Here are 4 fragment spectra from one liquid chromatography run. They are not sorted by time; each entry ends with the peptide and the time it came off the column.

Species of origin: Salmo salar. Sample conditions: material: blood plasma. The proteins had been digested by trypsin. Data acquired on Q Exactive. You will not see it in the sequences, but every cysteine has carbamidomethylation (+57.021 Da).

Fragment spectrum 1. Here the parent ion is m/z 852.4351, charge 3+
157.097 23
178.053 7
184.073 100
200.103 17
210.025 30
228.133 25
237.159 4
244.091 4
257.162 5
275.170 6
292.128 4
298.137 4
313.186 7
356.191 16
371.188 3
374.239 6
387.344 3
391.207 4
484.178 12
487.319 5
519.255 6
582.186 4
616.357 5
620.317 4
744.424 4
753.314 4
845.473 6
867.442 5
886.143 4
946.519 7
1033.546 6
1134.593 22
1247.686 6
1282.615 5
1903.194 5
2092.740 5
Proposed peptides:
* (carb)-LAQYFQDLSAQLTSTTQELVQK [fairly high, 90%]
Fragment matches: b(1) at 157.097, b(2) at 228.133, y(2)-H2O at 257.162, y(2) at 275.170, int. AQL at 313.186, b(3) at 356.191, y(3) at 374.239, y(4) at 487.319, b(4) at 519.255, y(5) at 616.357, y(6) at 744.424, y(7) at 845.473, y(8) at 946.519, y(9) at 1033.546, y(10) at 1134.593, y(11) at 1247.686
Eluted at 163.4 min

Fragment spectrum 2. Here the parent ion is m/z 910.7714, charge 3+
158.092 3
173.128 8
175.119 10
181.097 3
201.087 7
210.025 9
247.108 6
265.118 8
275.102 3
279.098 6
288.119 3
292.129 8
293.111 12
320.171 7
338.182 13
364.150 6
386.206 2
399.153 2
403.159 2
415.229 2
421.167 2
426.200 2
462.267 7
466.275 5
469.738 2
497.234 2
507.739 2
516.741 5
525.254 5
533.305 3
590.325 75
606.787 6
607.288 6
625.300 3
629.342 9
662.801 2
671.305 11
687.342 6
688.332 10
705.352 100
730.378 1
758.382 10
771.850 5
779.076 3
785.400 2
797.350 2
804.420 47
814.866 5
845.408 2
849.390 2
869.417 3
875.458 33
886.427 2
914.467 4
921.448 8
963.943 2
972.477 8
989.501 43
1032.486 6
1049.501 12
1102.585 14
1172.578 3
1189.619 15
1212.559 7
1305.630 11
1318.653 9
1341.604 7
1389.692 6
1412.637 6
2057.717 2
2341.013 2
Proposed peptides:
* SLHKYEYQYEAESLNAVN(deam)GASSLR [high, 99%]
Fragment matches: y(1)-NH3 at 158.092, a(2) at 173.128, y(1) at 175.119, int. EA at 201.087, int. YE-CO at 265.118, int. YE-H2O at 275.102, int. AES at 288.119, int. YQ at 292.129, int. YE at 293.111, b(3)-H2O at 320.171, b(3) at 338.182, int. YEA at 364.150, int. SLNA at 386.206, y(4) at 462.267, b(4) at 466.275, b(8)-NH3 2+ at 516.741, b(8) 2+ at 525.254, y(5) at 533.305, y(6) at 590.325, b(9) 2+ at 606.787, b(9) 2+ isotope at 607.288, b(5) at 629.342, b(10)-NH3 2+ at 662.801, b(10) 2+ at 671.305, y(7)-H2O at 687.342, y(7)-NH3 at 688.332, y(7) at 705.352, b(6) at 758.382, y(8) at 804.420, b(13) 2+ at 814.866, y(9) at 875.458, b(7) at 921.448, b(16) 2+ at 963.943, y(10)-NH3 at 972.477, y(10) at 989.501, b(8)-NH3 at 1032.486, b(8) at 1049.501, y(11) at 1102.585, y(12)-NH3 at 1172.578, y(12) at 1189.619, b(9) at 1212.559, y(13) at 1318.653, b(10) at 1341.604, y(14) at 1389.692, b(11) at 1412.637
Eluted at 67.1 min

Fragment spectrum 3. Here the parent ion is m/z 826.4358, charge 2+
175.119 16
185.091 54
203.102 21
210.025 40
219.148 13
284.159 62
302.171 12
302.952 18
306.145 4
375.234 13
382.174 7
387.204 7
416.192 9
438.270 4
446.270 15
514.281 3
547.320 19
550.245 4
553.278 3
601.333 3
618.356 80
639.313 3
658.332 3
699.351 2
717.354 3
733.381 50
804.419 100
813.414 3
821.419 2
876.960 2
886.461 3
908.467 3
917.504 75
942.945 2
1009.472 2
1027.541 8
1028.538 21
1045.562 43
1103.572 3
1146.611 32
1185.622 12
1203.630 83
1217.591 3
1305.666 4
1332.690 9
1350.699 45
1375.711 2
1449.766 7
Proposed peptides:
* TTVFGTQLADATATVR [high, 99%]
Fragment matches: y(1) at 175.119, b(2)-H2O at 185.091, b(2) at 203.102, b(3)-H2O at 284.159, b(3) at 302.171, int. FGT at 306.145, y(3) at 375.234, y(4) at 446.270, y(10)-H2O 2+ at 514.281, y(5) at 547.320, y(6)-NH3 at 601.333, y(6) at 618.356, b(7)-H2O at 717.354, y(7) at 733.381, y(8) at 804.419, y(9) at 917.504, y(10)-NH3 at 1028.538, y(10) at 1045.562, y(11) at 1146.611, y(12)-H2O at 1185.622, y(12) at 1203.630, y(13)-H2O at 1332.690, y(13) at 1350.699, y(14) at 1449.766
Eluted at 85.0 min

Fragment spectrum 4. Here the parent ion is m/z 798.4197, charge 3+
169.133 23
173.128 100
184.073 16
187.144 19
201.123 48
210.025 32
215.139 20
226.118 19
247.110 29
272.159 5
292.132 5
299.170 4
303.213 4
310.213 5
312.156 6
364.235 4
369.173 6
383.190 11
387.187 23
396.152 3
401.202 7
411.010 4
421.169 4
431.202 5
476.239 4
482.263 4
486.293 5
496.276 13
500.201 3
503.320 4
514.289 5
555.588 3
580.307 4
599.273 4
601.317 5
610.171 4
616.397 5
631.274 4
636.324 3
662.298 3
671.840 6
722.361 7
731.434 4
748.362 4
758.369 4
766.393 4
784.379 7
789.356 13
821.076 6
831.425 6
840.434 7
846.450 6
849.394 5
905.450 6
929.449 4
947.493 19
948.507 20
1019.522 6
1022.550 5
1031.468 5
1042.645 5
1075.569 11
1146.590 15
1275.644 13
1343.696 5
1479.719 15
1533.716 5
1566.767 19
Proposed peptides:
* SIADITLLSGFEAQTDDLDKLK [high, 99%]
Fragment matches: a(2) at 173.128, int. IT-CO at 187.144, b(2) at 201.123, int. IT at 215.139, b(3) at 272.159, int. SGF at 292.132, b(4)-H2O at 369.173, b(4) at 387.187, int. ADIT at 401.202, int. SGFE at 421.169, b(5)-H2O at 482.263, y(4)-NH3 at 486.293, y(4) at 503.320, b(6) at 601.317, y(5) at 616.397, y(6) at 731.434, y(15)-H2O 2+ at 831.425, y(15) 2+ at 840.434, y(7) at 846.450, y(8) at 947.493, y(9) at 1075.569, y(10) at 1146.590, y(11) at 1275.644, y(13) at 1479.719, y(14) at 1566.767
Eluted at 120.6 min